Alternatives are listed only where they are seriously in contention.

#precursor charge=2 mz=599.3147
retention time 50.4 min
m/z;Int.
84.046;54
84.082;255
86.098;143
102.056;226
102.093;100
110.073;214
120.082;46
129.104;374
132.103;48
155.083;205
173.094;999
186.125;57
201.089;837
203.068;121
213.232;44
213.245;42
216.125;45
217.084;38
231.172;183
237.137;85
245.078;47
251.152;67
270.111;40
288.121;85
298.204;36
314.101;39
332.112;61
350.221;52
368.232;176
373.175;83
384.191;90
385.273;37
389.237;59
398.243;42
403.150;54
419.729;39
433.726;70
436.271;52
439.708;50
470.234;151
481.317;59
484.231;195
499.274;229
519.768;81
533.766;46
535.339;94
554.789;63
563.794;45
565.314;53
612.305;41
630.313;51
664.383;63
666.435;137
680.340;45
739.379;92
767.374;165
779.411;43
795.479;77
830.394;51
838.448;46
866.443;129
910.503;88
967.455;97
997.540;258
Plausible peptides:
* AESDEGKLHVL (prob. 0.99)
Elemental formula: C51H84N14O19 | Calculated mass: 1196.6037 Da | Intensity explained: 70% | Protein match: Nuclear cap-binding protein subunit 1 (NCBP1, Q09161) | Observed mass: 1196.615 Da | Stretches of unproven order: G6-K7
Peak assignments: 132.10 [y(1)] | 231.17 [y(2)] | 368.23 [y(3)] | 481.32 [y(4)] | 666.44 [y(6)] | 795.48 [y(7)] | 398.24 [y(7)++] | 910.50 [y(8)] | 997.54 [y(9)] | 499.27 [y(9)++] | 563.79 [y(10)++] | 201.09 [b(2)] | 288.12 [b(3)] | 403.15 [b(4)] | 830.39 [b(8)] | 967.46 [b(9)] | 484.23 [b(9)++] | 533.77 [b(10)++] | 350.22 [y(3)-H2O] | 389.24 [y(7)-H2O++] | 554.79 [y(10)-H2O++] | 270.11 [b(3)-H2O] | 173.09 [a(2)] | 186.13 [GK internal] | 203.07 [SD internal] | 217.08 [ES internal] | 237.14 [HV internal] | 245.08 [DE internal] | 251.15 [LH internal] | 314.10 [ESD-H2O internal] | 332.11 [ESD internal] | 436.27 [GKLH internal] | 84.05 [imm(E-H2O)] | 84.08 [imm(K-NH3)] | 86.10 [imm(L/I)] | 102.06 [imm(E)] | 110.07 [imm(H)]

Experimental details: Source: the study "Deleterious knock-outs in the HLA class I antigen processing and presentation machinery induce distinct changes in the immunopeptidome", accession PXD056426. The sample was taken from Homo sapiens. Sample details: strain: HAP1; material: cultured cells; extract: HLA class I immunopeptides (W6/32 immunoprecipitation). No protease was used to prepare these peptides. Tandem mass spectra were obtained on Q Exactive HF by means of HCD fragmentation.